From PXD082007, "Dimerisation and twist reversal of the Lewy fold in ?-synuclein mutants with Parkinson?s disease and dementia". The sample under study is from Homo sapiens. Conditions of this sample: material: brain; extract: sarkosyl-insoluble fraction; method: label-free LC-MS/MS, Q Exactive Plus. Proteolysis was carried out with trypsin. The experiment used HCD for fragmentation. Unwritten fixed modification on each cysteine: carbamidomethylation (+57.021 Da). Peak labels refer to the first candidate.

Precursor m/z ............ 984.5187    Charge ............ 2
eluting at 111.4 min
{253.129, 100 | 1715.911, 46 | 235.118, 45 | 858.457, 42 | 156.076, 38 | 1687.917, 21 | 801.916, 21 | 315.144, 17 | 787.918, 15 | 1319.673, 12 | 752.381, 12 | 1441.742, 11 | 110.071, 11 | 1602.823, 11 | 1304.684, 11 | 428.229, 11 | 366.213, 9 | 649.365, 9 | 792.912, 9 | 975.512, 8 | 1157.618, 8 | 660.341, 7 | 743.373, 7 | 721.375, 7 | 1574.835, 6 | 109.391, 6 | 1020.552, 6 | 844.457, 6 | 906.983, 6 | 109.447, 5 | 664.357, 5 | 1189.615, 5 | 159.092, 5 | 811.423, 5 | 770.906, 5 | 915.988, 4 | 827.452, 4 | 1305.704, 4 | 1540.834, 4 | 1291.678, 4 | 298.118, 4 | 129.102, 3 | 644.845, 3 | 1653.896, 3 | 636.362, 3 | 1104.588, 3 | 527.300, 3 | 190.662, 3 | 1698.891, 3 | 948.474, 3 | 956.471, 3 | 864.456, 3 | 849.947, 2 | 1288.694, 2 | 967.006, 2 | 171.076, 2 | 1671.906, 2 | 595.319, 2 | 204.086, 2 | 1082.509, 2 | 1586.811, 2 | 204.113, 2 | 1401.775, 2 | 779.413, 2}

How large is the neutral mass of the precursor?
The calculation (m/z − 1.00728) × 2 returns 1967.023 Da.

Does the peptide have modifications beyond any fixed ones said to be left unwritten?
No modification to report.

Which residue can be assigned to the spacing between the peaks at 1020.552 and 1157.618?
The interval measures 137.066 and matches histidine (H), residue mass 137.059.

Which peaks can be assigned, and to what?
y1+ +H (156.08); y2+ +P (253.13); y3+ +L (366.21); y6+ +PSV (649.37); y9+ +SGA (864.46); y10+ +R (1020.55); y11+ +H (1157.62); y12+ +F (1304.68); y13+ +H (1441.74); y13++ (721.38); y14++ +V (770.91); y15+ +I (1653.90); y15++ (827.45); b2+ +WQ (315.14); b3+ +I (428.23); b4+ +V (527.30); b5+ +H (664.36); b6+ +F (811.42); b7+ +H (948.47); b8+ +R (1104.59); b11+ +SGA (1319.67); b11++ (660.34); b13++ +PS (752.38); b14+ +V (1602.82); b14++ (801.92); b15+ +L (1715.91); b15++ (858.46); b16++ +P (906.98); y2-H2O+ (235.12); b2-NH3+ (298.12); b13-H2O++ (743.37); b14-H2O++ (792.91); b15-NH3+ (1698.89); b15-NH3++ (849.95); a5+ (636.36); a11+ (1291.68); a14+ (1574.84); a15+ (1687.92); precursor-H2O++ (975.51); imm H (110.07); imm W (159.09)

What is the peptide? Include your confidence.
WQIVHFHRSGAPSVLPH
P(correct): 99%
Close rivals: none in contention